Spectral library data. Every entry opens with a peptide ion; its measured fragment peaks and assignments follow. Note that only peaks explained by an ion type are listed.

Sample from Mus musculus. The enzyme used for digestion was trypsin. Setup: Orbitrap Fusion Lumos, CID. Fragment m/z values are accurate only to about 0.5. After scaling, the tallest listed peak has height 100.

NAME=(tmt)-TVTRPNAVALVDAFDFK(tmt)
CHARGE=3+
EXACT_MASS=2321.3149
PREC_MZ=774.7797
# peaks
#1 376.3 16% "y1+"
#2 523.3 35% "y2+"
#3 524.3 11% "y2+ M+1"
#4 570.7 12% "b9++"
#5 626.8 17% "b10++"
#6 638.3 11% "y3+"
#7 676.4 16% "b11++"
#8 725.1 25% "b12-H2O++"
#9 734.2 100% "b12++"
#10 760.4 37% "b13-H2O++"
#11 843.3 12% "b14++"
#12 856.4 26% "y5+"
#13 857.3 16% "y5+ M+1"
#14 900.9 49% "b15++"
#15 971.4 11% "y6+"
#16 974.5 10% "b16++"
$$$$
Conf.: almost certain

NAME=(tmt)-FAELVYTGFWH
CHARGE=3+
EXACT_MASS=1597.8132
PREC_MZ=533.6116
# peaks
#1 395.3 62% "b5++"
#2 405.9 58% "y6++"
#3 446.3 19% "y7-H2O++"
#4 455.3 11% "y7++"
#5 476.8 100% "b6++"
#6 489.2 18% "y3+"
#7 512.3 11% "y8++"
#8 518.4 17% "b7-H2O++"
#9 546.3 85% "y4+"
#10 547.3 18% "y4+ M+1"
#11 647.3 49% "y5+"
#12 690.3 86% "b4+"
#13 691.5 17% "b4+ M+1"
#14 789.4 80% "b5+"
#15 790.4 17% "b5+ M+1"
#16 810.3 64% "y6+"
#17 811.3 19% "y6+ M+1"
$$$$
Conf.: almost certain

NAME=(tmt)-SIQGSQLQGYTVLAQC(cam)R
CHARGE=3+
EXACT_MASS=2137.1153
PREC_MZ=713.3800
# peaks
#1 463.2 27% "y3+"
#2 464.1 10% "y3+ M+1"
#3 534.2 49% "y4+"
#4 535.2 17% "y4+ M+1"
#5 565.3 21% "b9++"
#6 646.4 16% "b10++"
#7 647.3 42% "y5+"
#8 648.3 18% "y5+ M+1"
#9 688.0 25% "b11-H2O++"
#10 697.3 21% "b11++"
#11 737.7 100% "b12-H2O++"
#12 746.3 20% "y6+"
#13 747.2 12% "y6+ M+1"
#14 803.3 75% "b13++"
#15 830.3 15% "b6+ or y7-NH3+"
#16 838.7 55% "b14++"
#17 847.3 12% "y7+"
#18 893.7 5% "b15-H2O++"
#19 943.4 6% "b7+"
#20 1067.5 7% "y9+"
$$$$
Conf.: almost certain

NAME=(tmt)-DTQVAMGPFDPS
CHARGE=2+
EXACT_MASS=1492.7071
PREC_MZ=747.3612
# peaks
#1 318.2 6% "y3+"
#2 562.2 23% "y5+"
#3 574.3 6% "b3+"
#4 619.2 71% "y6+"
#5 620.1 6% "y6+ M+1"
#6 673.3 44% "b4+"
#7 716.4 8% "a5+"
#8 732.2 4% "y7-H2O+"
#9 738.4 23% "parent-H2O++"
#10 821.3 22% "y8+"
#11 822.3 4% "y8+ M+1"
#12 875.3 100% "b6+"
#13 876.4 7% "b6+ M+1"
#14 920.3 4% "y9+"
#15 932.4 29% "b7+"
#16 1176.5 18% "b9+"
#17 1291.7 77% "b10+"
$$$$
Conf.: almost certain